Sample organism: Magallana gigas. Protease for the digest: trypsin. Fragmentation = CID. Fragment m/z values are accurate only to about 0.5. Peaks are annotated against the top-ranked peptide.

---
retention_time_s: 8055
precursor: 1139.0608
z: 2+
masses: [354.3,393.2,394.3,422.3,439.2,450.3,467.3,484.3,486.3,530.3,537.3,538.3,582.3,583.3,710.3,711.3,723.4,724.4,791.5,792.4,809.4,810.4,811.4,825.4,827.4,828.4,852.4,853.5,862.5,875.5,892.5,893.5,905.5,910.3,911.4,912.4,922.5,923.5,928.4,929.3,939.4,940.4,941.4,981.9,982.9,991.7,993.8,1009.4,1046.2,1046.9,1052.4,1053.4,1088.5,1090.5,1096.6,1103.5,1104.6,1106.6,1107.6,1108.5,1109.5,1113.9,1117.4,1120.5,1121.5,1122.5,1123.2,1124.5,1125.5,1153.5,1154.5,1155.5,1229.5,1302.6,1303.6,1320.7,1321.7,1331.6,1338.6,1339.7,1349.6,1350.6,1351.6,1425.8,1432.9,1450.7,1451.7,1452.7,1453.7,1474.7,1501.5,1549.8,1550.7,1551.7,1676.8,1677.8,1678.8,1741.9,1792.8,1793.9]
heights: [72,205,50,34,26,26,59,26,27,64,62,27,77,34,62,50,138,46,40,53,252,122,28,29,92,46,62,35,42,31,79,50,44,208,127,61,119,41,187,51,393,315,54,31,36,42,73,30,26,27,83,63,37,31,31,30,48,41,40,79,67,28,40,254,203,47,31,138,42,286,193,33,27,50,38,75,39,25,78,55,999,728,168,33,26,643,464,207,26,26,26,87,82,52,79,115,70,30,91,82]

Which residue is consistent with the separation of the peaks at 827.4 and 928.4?
The spacing comes out at 101.0. That corresponds to threonine (T), residue mass 101.0.

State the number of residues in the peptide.
20 amino acid residues.

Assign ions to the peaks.
450.3 = y3 | 467.3 = b5-H2O | 537.3 = y4 | 538.3 = y4 13C | 582.3 = b6-H2O | 710.3 = b7-H2O | 723.4 = y5 | 724.4 = y5 13C | 809.4 = b8-H2O | 810.4 = b8-H2O 13C | 827.4 = b8 | 828.4 = b8 13C | 852.4 = y6 | 853.5 = y6 13C | 910.3 = b9-H2O | 928.4 = b9 | 929.3 = b9 13C | 939.4 = y7 | 981.9 = y17(2+) | 1052.4 = y8 | 1053.4 = y8 13C | 1106.6 = b11-H2O | 1124.5 = b11 | 1125.5 = b11 13C | 1153.5 = y9 | 1154.5 = y9 13C | 1320.7 = b13-H2O | 1331.6 = y11-H2O | 1338.6 = b13 | 1339.7 = b13 13C | 1349.6 = y11 | 1350.6 = y11 13C | 1425.8 = b14 | 1450.7 = y12 | 1451.7 = y12 13C | 1549.8 = y13 | 1550.7 = y13 13C | 1677.8 = y14 | 1678.8 = y14 13C | 1792.8 = y15 | 1793.9 = y15 13C

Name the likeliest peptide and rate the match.
1) EGQGLDQVTPVTISEWSQFR [0.99]

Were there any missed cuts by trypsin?
None.